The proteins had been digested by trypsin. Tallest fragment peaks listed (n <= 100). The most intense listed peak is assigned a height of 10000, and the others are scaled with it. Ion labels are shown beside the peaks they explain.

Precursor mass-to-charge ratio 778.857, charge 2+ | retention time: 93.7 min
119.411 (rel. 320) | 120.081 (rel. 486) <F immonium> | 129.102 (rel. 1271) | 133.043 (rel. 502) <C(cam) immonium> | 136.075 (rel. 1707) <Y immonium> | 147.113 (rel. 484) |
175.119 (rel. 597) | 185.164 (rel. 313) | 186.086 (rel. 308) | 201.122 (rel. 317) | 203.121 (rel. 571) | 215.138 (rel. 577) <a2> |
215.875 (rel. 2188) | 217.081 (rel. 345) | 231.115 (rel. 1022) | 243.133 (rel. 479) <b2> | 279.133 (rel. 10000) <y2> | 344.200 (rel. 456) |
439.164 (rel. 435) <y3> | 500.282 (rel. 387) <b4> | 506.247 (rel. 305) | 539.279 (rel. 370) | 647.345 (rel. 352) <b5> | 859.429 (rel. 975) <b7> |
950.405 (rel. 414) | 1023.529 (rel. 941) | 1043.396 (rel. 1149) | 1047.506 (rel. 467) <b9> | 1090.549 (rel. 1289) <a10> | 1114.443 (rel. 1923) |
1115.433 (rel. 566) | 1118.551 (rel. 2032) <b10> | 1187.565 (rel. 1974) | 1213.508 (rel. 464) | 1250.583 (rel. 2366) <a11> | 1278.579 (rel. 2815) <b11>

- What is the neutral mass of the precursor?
  In daltons, 1555.699, from (m/z − 1.00728) × 2.

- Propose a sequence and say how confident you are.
  1. IETRFPDSTAC[+57.0215]PY (0.99)